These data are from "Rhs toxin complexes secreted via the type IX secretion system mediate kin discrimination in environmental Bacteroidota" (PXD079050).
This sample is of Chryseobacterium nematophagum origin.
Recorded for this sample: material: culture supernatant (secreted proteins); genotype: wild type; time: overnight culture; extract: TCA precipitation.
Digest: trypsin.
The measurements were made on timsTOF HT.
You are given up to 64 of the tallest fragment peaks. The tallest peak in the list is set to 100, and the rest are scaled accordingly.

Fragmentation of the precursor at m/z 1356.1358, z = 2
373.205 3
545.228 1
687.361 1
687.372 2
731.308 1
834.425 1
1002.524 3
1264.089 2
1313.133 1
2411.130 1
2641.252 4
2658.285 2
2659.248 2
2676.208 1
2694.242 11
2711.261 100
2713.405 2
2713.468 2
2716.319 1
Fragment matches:
y3 +PEK	373.205
y6 +NLS	687.372
y7 +F	834.425
y9 +PA	1002.524
b6	545.228
Plausible peptides:
  NANSSAANSSAFIDASSNPAFNLSPEK [0.60]
Measured neutral mass: 2710.257 Da